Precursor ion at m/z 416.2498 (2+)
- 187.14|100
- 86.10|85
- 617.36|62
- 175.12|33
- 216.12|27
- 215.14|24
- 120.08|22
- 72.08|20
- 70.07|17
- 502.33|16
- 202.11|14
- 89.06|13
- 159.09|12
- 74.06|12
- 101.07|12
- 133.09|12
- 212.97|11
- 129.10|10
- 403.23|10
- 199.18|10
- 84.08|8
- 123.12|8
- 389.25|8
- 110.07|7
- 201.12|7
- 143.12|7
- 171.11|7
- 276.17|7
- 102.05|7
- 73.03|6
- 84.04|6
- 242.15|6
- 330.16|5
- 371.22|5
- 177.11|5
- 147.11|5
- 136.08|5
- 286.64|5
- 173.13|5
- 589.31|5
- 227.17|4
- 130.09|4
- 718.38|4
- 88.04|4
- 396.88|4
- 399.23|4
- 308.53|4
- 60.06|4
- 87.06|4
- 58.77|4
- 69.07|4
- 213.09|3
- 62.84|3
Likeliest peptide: TLDLLTR
Reliability: low
Competing matches: TLDIITR (low)
Leucine and isoleucine cannot be told apart here.
Precursor neutral mass: 830.485 Da
What each peak is, assuming the first: a1 (74.06), Imm-L/I (86.10), Imm-D (88.04), y1 (175.12), a2 (187.14), LL-CO internal (199.18), b2 (215.14), LL internal (227.17), y2 (276.17), b3 (330.16), y3 (389.25), y4 (502.33), y5 (617.36)

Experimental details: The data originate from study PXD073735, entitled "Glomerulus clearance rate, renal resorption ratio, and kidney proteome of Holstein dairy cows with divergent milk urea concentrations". The sample originates from Bos taurus. Sample conditions: strain: German Holstein; material: kidney cortex and medulla; medium: total mixed ration, 15% crude protein. The digesting enzyme was trypsin. The mass spectrometer was Q Exactive HF.